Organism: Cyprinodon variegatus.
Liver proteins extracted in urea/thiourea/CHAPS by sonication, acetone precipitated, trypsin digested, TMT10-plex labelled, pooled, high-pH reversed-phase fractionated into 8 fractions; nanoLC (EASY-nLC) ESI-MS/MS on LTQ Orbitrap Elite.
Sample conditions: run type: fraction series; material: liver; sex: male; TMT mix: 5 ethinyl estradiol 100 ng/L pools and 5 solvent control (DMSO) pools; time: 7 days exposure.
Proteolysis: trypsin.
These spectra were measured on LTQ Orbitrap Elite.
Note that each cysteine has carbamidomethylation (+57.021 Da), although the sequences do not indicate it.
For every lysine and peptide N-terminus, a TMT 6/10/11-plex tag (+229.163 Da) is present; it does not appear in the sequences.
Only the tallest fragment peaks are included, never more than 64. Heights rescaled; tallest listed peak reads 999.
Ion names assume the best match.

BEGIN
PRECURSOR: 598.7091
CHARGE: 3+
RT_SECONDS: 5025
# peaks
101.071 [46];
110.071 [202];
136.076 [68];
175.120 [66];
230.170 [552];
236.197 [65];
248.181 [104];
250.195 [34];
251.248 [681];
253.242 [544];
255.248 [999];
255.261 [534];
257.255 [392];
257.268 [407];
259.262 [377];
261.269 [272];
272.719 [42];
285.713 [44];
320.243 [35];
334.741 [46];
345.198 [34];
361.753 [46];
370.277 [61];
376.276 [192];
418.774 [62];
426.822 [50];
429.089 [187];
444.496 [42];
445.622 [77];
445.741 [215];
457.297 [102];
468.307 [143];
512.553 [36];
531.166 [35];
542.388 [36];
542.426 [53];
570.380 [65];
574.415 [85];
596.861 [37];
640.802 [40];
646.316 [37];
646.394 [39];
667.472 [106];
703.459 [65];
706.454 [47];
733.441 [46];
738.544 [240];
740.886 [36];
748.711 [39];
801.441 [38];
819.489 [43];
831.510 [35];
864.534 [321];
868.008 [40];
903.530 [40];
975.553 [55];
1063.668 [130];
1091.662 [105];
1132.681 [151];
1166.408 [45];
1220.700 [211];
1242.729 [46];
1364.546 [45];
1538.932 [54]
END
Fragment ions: 376.276 y1; 574.415 y3; 703.459 y4; 831.510 y5; 864.534 b3; 1091.662 b5; 1220.700 b6; 1063.668 a5; 101.071 imm. Q; 136.076 imm. Y; 230.170 tag ion
Leading candidate: KYNVQEVVK (very likely)
Elemental formula: C74[13C]12H143N16[15N]3O21 | Explained intensity: 20% | Bonds covered: 5 of 8 | From protein: THUMP domain-containing protein 1 (A0A3Q2FX55) | Organism: Cyprinodon variegatus | Neutral mass: 1793.105 Da | Residues the ladder does not order: K1-N3